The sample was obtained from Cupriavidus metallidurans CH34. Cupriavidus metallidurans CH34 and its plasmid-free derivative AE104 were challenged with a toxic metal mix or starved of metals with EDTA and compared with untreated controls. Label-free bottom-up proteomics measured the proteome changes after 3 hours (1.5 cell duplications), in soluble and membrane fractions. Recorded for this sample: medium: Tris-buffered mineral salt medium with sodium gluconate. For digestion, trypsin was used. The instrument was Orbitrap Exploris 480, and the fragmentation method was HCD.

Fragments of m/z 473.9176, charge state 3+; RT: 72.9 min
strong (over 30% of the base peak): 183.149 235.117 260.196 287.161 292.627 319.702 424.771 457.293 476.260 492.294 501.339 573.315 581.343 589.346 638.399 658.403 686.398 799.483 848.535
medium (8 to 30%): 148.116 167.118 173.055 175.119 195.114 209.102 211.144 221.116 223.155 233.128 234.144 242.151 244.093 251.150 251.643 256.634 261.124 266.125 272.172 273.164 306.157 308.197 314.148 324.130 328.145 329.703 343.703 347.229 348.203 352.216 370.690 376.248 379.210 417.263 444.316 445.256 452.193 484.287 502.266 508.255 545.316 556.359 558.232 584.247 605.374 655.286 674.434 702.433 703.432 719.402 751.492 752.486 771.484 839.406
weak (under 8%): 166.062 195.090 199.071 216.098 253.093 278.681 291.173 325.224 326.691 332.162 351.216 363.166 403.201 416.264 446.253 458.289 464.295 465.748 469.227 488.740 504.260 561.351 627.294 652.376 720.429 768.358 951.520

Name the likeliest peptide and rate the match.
{"PYAHDALAPHISK": 0.99}

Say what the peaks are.
235.117 -> b4^2; 292.627 -> b5^2; 581.343 -> y5; 476.260 -> y9^2; 328.145 -> b6^2; 655.286 -> b6; 234.144 -> y2; 484.287 -> y4; 233.128 -> a2; 347.229 -> y3; 314.148 -> b3-18; 584.247 -> b5; 839.406 -> b8; 261.124 -> b2; 652.376 -> y6; 768.358 -> b7; 951.520 -> y9; 332.162 -> b3; 469.227 -> b4; 326.691 -> y6^2; 291.173 -> y5^2; 627.294 -> a6

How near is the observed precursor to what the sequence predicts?
A theoretical m/z of 473.9175 puts the error at +0.2 ppm.

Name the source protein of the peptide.
Superoxide dismutase (sodB, Q1LR01), residues 9 to 21.